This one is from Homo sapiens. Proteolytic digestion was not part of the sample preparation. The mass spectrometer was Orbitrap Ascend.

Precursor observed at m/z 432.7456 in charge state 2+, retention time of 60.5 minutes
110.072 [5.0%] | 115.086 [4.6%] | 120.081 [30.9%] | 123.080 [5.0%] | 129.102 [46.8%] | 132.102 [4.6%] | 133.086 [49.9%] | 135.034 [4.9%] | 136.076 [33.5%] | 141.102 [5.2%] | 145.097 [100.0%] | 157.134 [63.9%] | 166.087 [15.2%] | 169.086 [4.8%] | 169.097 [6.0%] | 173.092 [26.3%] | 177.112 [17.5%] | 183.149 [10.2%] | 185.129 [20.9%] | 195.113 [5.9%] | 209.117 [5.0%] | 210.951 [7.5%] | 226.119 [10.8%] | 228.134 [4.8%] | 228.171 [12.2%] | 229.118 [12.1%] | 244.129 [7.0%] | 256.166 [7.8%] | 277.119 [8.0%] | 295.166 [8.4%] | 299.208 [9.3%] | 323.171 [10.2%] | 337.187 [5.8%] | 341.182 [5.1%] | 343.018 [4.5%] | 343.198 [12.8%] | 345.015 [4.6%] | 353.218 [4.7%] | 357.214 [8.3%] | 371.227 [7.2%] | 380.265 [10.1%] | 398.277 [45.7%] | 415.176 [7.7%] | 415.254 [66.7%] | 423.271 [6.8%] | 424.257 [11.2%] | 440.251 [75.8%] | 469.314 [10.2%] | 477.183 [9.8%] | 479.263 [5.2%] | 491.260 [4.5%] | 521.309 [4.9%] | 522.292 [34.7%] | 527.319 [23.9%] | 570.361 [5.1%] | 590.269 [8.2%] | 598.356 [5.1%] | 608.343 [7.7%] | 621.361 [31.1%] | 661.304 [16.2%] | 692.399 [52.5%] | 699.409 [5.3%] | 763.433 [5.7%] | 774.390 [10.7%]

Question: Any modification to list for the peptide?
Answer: Modifications to report: none.

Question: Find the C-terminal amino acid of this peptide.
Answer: Phenylalanine, i.e. F.

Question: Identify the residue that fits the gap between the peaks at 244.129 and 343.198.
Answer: The gap comes to 99.069. The residue that fits is valine (V), residue mass 99.068.

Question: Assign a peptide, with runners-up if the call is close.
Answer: TAAVKVEF
Reliability: 99%

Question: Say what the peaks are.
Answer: {"Imm-F": 120.081, "a2+": 145.097, "y1+": 166.087, "b2+": 173.092, "b3-H2O+": 226.119, "b3+": 244.129, "y2-H2O+": 277.119, "AVK internal": 299.208, "b4+": 343.198, "KVE internal": 357.214, "AVKV internal": 398.277, "y4+": 522.292, "b6+": 570.361, "y5+": 621.361, "y6+": 692.399, "b7+": 699.409, "y7+": 763.433}
Apparently also in the isolation window: ALAPAPPQV (2+), giving b2+ 185.129, b3+ 256.166, b4+ 353.218, b5+ 424.257, y4+ 440.251, b6+ 521.309, y6+ 608.343